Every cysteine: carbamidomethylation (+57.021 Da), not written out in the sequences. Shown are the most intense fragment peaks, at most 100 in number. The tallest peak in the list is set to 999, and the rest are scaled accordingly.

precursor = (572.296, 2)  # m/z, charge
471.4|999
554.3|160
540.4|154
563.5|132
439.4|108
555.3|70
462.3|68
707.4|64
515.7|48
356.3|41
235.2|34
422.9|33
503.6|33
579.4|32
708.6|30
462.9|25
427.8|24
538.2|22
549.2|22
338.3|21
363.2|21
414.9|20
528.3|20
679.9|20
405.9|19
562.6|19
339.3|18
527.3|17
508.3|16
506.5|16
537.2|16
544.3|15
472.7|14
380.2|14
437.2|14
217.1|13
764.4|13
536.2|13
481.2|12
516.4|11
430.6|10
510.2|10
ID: SDPHKAKTM[Oxidation]L
Confidence: 99%
Modifications: oxidation on M9; Chemical formula: C48H82N14O16S; Theoretical neutral mass: 1142.5754 Da; Share of listed intensity explained: 52%; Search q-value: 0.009; Taxon: Homo sapiens; Neutral mass: 1142.577 Da; Order not shown by the fragments: S1-D2, A6-L10
Marked peaks:
mz,ion
579.4,y5
707.4,y6
422.9,y7^2
471.4,y8^2
563.5,precursor-H2O^2
708.6,y6 iso1

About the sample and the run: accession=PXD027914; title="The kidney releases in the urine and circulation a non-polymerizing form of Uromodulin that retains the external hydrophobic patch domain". Organism of origin: Homo sapiens. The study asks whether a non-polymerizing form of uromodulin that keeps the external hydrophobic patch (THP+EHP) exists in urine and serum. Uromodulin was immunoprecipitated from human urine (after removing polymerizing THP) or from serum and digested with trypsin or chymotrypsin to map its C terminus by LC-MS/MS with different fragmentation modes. The sample: method: Orbitrap Fusion Lumos, chymotrypsin digest, CID. Enzyme: chymotrypsin. The method of fragmentation was CID. Fragment tolerance: 0.5 m/z.